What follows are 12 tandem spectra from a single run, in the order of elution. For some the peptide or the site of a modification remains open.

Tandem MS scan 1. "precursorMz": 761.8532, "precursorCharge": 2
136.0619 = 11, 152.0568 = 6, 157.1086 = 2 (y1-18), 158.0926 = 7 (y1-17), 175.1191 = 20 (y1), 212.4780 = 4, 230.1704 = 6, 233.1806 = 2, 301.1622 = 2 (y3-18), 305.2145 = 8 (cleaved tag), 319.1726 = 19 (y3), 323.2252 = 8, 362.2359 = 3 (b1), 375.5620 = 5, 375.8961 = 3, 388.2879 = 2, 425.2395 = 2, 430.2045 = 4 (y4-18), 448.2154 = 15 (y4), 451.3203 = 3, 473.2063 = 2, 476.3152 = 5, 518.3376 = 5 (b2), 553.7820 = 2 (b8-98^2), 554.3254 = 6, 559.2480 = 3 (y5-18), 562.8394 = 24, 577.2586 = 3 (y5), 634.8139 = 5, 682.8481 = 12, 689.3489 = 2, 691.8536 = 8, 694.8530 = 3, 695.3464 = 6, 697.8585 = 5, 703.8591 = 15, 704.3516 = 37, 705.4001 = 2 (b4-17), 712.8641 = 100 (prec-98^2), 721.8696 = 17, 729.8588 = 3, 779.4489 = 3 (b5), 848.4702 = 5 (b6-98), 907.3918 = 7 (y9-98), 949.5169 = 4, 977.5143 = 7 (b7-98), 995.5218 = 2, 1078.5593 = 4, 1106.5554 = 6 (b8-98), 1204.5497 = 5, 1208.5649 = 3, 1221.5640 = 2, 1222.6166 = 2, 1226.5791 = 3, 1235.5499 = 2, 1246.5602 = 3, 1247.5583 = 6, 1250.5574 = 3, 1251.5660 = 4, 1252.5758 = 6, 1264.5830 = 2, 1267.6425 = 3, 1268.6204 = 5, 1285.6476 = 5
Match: [+304.2071]-GRGFGS[+79.9663]EEGSR
ID confidence: 99%
Measured neutral mass: 1521.692 Da

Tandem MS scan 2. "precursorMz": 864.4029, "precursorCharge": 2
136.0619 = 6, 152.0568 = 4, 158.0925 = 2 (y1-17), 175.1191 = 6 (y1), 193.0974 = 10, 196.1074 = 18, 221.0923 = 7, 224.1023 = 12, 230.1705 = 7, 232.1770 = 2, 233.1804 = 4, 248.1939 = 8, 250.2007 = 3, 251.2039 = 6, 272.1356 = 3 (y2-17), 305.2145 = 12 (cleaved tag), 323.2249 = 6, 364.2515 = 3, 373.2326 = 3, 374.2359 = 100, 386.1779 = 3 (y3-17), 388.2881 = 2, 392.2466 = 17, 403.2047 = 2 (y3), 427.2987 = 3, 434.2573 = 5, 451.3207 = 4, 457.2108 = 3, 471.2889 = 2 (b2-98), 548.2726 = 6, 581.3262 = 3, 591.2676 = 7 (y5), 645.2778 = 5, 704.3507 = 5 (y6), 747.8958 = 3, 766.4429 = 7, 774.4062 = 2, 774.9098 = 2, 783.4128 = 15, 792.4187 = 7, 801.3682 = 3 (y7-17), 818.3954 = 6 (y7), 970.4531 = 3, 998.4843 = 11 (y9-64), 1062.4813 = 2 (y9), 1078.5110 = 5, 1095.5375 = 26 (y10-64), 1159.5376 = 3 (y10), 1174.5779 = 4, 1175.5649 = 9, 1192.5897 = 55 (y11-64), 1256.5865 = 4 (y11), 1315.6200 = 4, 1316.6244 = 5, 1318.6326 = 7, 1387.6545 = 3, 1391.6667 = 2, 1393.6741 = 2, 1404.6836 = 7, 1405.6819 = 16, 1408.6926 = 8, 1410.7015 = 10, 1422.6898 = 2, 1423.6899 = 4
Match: [+304.2071]-S[+79.9663]PPPM[+15.9949]NLGMNNR
ID confidence: 90%
Measured neutral mass: 1726.791 Da

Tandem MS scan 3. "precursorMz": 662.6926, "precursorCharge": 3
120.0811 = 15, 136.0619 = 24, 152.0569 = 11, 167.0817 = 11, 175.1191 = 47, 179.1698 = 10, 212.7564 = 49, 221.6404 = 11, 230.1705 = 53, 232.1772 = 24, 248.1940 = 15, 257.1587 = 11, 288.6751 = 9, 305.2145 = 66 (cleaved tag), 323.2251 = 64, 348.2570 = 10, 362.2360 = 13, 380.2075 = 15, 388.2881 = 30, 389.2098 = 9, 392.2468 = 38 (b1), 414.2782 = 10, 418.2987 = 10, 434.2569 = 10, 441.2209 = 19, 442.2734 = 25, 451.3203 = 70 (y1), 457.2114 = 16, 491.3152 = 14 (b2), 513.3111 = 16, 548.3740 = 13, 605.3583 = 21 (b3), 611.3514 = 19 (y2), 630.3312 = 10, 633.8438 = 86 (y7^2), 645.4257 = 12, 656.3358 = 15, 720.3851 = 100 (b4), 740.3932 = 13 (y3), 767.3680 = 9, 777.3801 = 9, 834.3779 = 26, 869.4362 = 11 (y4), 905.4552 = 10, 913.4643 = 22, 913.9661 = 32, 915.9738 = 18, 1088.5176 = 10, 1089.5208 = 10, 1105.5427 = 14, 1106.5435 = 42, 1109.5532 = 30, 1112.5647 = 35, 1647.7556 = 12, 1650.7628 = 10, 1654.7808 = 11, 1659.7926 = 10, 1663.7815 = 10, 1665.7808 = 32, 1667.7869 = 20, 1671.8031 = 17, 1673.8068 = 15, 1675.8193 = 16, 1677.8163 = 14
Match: [+304.2071]-SVNDLRQEEC[+57.0215]K[+304.2071]
ID confidence: 99%
Measured neutral mass: 1985.056 Da

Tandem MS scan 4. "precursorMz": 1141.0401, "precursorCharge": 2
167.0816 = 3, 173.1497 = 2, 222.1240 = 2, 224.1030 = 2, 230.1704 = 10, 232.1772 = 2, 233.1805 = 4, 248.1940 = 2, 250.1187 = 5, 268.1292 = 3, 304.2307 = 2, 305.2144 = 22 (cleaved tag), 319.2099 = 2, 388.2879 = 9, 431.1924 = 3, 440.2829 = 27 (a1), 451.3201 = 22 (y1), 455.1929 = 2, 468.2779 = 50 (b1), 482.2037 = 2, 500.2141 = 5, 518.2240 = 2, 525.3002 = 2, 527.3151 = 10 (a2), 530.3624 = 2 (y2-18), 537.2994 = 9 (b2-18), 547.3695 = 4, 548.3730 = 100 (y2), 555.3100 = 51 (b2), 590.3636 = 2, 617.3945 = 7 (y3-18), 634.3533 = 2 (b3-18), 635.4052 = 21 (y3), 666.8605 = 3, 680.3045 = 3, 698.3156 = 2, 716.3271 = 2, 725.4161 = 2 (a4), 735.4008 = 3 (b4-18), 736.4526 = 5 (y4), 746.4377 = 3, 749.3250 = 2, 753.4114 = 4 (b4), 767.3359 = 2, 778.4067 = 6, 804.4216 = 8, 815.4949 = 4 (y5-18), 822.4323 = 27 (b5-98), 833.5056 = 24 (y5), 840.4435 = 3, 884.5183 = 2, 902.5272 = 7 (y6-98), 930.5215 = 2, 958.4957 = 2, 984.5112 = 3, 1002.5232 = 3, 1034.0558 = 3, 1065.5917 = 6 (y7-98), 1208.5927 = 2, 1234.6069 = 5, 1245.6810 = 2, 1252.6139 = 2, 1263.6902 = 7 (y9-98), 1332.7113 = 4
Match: [+304.2071]-YSPTS[+79.9663]PTYS[+79.9663]PTSPK[+304.2071]
ID confidence: 95%
Measured neutral mass: 2280.066 Da

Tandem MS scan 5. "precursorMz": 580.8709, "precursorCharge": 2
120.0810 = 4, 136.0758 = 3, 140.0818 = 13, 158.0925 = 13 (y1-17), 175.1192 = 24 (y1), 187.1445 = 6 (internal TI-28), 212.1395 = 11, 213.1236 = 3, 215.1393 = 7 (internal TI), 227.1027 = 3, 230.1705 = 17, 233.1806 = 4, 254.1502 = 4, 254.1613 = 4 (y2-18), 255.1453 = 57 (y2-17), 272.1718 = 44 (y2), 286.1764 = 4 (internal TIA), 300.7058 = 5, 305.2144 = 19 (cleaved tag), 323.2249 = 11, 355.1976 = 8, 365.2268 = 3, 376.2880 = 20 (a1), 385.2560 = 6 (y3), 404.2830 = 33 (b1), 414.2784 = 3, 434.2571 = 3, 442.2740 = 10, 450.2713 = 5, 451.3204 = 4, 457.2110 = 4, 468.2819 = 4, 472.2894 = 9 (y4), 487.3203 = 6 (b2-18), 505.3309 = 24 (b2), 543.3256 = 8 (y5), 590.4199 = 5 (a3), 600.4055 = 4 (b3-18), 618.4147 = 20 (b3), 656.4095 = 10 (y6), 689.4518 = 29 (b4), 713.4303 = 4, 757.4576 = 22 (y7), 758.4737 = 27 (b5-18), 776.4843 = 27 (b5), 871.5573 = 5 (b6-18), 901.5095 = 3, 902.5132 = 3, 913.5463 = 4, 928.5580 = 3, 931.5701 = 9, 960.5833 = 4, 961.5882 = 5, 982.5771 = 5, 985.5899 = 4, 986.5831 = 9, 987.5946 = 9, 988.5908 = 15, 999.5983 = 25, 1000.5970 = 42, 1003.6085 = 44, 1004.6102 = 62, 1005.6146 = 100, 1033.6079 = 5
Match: [+304.2071]-VTIASLPR
ID confidence: 99%
Measured neutral mass: 1159.727 Da

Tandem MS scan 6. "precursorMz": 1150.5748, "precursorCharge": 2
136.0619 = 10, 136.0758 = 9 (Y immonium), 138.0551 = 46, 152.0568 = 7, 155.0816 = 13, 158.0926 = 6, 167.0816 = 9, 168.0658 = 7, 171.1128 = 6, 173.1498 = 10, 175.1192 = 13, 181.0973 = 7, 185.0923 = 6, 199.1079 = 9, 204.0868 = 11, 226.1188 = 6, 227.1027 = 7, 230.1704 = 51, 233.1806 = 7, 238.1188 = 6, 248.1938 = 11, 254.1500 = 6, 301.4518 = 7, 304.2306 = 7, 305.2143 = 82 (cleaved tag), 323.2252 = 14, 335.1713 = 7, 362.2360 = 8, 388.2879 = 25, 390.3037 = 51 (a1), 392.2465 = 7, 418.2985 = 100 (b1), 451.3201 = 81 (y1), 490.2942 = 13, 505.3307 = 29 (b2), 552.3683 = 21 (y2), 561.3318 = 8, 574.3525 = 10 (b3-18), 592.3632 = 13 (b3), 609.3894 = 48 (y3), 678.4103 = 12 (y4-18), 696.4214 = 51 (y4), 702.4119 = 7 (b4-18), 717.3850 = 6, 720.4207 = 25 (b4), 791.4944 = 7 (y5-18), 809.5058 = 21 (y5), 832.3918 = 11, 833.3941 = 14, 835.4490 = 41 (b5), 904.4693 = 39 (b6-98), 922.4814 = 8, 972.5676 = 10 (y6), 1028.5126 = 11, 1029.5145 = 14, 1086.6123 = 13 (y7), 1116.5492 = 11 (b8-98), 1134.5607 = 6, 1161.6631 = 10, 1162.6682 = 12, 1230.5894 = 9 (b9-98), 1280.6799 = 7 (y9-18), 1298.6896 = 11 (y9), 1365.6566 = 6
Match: [+304.2071]-ISSQDS[+79.9663]PDNYLSGTK[+304.2071]
ID confidence: 99%
Measured neutral mass: 2299.135 Da

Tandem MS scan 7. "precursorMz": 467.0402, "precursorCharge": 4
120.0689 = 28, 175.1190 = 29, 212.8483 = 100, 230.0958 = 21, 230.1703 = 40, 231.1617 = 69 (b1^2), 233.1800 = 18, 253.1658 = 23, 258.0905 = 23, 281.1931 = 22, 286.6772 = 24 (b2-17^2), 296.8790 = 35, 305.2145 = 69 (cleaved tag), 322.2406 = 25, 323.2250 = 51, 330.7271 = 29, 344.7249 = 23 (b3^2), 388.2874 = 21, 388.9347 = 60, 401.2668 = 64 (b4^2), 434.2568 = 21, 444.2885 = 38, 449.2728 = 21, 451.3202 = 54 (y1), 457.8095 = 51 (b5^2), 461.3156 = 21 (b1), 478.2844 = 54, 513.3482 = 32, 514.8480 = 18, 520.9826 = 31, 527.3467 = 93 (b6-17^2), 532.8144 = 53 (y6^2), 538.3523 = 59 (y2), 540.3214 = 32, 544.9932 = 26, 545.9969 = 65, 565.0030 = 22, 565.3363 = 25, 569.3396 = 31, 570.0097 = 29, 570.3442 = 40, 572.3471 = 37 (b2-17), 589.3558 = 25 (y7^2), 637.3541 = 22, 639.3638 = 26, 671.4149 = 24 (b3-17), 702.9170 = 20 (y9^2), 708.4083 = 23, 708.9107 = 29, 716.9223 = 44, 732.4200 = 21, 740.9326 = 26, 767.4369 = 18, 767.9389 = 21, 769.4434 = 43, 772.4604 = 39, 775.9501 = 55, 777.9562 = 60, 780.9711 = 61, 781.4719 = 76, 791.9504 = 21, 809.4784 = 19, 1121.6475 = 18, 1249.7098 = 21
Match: [+304.2071]-RQVLIRPC[+57.0215]SK[+304.2071]
ID confidence: 99%
Measured neutral mass: 1864.132 Da

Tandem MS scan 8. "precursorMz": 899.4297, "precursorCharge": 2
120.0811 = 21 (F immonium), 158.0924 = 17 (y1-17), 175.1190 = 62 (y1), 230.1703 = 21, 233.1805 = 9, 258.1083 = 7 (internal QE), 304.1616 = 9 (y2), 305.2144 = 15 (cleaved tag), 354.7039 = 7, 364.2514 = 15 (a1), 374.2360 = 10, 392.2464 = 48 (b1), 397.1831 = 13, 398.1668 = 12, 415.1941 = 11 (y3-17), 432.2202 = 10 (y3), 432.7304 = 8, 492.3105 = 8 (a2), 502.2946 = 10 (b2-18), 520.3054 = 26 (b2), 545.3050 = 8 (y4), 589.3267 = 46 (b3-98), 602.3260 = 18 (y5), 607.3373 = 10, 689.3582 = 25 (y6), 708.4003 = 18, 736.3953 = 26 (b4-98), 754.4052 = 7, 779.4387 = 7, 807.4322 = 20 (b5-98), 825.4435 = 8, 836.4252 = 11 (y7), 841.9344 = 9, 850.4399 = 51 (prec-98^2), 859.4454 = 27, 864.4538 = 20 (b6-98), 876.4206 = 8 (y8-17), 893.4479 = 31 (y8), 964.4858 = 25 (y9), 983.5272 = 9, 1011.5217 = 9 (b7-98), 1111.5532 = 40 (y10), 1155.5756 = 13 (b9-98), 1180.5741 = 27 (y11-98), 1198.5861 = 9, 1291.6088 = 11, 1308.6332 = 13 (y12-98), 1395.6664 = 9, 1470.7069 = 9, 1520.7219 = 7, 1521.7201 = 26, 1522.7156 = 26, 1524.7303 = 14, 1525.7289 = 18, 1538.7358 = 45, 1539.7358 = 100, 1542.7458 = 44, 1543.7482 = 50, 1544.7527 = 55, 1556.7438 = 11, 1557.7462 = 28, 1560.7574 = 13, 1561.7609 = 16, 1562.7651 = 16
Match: [+304.2071]-SQS[+79.9663]FAGFSGLQER
ID confidence: 99%
Measured neutral mass: 1796.845 Da

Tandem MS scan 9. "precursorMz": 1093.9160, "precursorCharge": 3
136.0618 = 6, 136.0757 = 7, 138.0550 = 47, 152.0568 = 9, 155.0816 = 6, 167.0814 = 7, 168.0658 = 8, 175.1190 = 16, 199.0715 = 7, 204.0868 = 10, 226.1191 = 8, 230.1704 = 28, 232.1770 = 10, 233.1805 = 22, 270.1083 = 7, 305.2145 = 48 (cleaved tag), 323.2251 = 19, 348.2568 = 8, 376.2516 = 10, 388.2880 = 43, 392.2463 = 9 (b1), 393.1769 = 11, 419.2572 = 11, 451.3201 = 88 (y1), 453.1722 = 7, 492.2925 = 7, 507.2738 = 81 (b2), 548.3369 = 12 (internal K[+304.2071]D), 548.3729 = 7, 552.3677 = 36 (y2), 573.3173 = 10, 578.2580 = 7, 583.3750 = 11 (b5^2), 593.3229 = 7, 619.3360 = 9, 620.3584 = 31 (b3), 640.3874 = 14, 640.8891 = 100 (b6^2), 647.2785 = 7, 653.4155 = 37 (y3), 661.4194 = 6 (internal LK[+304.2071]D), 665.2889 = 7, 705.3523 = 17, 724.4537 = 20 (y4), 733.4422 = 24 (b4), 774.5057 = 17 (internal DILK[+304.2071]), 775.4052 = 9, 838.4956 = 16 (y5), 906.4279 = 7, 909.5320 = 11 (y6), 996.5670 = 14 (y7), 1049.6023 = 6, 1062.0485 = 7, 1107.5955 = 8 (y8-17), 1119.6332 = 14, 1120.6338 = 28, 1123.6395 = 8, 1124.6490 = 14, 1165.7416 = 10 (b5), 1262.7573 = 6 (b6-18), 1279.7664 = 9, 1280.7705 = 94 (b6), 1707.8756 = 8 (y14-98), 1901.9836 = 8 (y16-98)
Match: [+304.2071]-SDILK[+304.2071]DPPS[+79.9663]EANSIQSANATTK[+304.2071]
ID confidence: 50%
Alternative assignments: [+304.2071]-SDILK[+304.2071]DPPSEANS[+79.9663]IQSANATTK[+304.2071], probability 45%
Measured neutral mass: 3278.726 Da

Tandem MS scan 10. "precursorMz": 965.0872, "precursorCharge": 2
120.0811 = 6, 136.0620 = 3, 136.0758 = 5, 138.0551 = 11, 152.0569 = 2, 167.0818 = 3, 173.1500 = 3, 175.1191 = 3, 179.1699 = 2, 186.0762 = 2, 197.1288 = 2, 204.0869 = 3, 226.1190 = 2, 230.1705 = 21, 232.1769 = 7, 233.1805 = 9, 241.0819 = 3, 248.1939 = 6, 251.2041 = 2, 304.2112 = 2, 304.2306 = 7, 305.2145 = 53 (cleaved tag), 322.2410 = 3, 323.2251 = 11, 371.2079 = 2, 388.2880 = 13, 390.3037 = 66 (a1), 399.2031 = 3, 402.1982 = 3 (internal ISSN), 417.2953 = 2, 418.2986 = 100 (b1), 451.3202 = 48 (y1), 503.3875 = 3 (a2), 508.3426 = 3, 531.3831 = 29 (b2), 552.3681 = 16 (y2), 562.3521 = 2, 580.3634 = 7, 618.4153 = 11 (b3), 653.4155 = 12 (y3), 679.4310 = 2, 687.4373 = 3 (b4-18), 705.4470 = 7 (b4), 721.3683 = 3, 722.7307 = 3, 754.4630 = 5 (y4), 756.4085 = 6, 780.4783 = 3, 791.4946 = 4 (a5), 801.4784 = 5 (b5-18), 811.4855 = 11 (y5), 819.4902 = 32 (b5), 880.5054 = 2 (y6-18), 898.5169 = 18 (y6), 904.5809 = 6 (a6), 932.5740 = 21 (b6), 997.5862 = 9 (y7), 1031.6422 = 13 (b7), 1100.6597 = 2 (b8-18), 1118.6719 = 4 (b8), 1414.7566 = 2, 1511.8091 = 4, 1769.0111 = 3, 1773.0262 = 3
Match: [+304.2071]-IISSNIVSGTTTK[+304.2071]
ID confidence: 90%
Measured neutral mass: 1928.160 Da

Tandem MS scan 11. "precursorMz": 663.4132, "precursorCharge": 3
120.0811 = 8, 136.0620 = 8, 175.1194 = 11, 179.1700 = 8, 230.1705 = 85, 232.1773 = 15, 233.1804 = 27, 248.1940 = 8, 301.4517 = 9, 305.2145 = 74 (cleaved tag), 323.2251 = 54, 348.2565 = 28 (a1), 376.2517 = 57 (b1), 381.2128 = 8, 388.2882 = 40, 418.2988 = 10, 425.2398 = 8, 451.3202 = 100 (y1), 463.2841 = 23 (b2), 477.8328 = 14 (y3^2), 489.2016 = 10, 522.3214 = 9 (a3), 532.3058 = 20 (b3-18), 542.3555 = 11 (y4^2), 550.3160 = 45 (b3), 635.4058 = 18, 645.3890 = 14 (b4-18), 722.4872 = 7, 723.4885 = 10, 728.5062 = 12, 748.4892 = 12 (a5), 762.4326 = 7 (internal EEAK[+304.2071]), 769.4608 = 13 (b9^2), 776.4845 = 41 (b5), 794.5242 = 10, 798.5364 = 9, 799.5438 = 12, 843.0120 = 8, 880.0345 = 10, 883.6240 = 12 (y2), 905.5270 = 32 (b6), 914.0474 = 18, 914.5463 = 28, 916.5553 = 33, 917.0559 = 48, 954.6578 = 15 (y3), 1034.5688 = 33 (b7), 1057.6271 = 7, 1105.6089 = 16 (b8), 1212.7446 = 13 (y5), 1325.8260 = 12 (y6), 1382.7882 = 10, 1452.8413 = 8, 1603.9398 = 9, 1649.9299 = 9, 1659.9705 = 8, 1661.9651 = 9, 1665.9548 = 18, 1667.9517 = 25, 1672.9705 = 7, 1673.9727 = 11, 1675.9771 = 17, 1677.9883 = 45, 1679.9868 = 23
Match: [+304.2071]-ASSLIEEAK[+304.2071]K[+304.2071]
ID confidence: 99%
Measured neutral mass: 1987.218 Da

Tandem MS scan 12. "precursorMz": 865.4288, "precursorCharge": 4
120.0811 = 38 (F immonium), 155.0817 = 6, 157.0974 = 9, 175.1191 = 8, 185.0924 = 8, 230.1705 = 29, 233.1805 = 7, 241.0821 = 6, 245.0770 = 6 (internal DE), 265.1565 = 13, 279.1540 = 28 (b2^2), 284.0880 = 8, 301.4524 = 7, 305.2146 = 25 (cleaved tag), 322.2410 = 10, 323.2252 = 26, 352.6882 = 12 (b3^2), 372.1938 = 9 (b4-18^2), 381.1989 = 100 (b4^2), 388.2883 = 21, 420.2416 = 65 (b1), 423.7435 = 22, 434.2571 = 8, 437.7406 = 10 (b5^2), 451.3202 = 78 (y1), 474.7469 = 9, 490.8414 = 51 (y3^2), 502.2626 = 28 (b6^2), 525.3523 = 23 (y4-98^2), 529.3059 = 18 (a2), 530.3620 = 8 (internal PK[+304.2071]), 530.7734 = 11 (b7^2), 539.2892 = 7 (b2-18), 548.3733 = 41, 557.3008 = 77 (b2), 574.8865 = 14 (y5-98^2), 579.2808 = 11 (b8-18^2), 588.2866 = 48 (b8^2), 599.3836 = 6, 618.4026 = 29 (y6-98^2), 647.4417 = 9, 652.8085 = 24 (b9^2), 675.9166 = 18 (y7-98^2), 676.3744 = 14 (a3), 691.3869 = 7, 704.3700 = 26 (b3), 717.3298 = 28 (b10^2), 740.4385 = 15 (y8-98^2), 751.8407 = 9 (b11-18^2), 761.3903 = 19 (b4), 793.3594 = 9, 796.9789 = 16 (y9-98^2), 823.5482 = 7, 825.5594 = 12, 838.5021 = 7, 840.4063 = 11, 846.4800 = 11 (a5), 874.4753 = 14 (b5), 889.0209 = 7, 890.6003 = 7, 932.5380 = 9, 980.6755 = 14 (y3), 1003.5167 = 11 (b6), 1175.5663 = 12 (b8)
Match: [+304.2071]-DHFGLEGDEESTM[+15.9949]LEDSVS[+79.9663]PK[+304.2071]K[+304.2071]
ID confidence: 99%
Measured neutral mass: 3457.686 Da

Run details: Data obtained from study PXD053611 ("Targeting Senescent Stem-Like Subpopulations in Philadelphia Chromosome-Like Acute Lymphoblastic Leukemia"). The origin of the sample is Mus musculus. Recorded for this sample: run type: fraction series; material: leukemia cells from xenograft; health: CRLF2-rearranged Ph-like B-cell acute lymphoblastic leukemia; treatment: ruxolitinib in vivo; extract: TiO2 phosphopeptide enrichment; mixed channels: ruxolitinib 0, 3, 7, 28, 56 days in two xenograft models; fraction: 17. Protein cleavage by trypsin. Spectra were acquired by HCD fragmentation; the instrument was Q Exactive HF.